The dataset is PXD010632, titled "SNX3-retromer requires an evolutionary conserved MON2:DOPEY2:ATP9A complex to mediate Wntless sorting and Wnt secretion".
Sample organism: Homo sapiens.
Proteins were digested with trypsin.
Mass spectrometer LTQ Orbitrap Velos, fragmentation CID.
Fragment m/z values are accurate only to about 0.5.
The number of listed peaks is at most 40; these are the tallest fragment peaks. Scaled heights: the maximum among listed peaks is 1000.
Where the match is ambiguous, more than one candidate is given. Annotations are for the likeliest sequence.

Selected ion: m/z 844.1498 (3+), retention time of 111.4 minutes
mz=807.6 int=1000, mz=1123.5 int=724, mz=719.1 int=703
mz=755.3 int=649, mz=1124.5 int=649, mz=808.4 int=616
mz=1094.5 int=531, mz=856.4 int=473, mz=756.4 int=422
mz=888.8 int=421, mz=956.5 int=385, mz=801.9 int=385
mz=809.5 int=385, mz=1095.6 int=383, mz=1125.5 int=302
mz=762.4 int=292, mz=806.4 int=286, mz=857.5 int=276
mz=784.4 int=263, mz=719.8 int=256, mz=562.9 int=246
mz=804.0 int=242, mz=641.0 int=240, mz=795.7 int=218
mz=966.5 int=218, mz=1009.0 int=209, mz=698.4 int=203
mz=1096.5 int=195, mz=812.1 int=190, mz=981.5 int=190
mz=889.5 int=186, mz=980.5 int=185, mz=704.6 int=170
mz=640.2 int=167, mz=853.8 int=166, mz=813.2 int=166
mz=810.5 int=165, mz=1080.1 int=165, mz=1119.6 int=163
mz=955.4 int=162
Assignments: 698.4 (y6), 755.3 (y7 +G), 856.4 (y8 +T), 955.4 (y9 +V), 1123.5 (y11 +PA), 719.1 (y14++ +PTD), 784.4 (b8), 980.5 (b10 +PV), 1094.5 (b11 +N), 704.6 (b14++ +PTD), 888.8 (b18++), 857.5 (y8 isotope), 1095.6 (b11 isotope), 1124.5 (y11 isotope)
Best hit: GAPLVK[Label:13C(6)15N(2)]PLPVNPTDPAVTGPDIFAK[Label:13C(6)15N(2)]
Confidence: good
Modified residues: a heavy SILAC label on K6 and a heavy SILAC label on K25
Monoisotopic mass: 2529.4178 Da
Precursor mass error: +3.9 ppm
Matched intensity: 44%
Bond coverage: 8 of 24
From protein: Tyrosine-protein phosphatase non-receptor type 23 (PTPN23, Q9H3S7)
Taxon: Homo sapiens
Order not fixed by the main ion series: G1-L8, P9-V10, P12-D14, P15-A16, P20-K25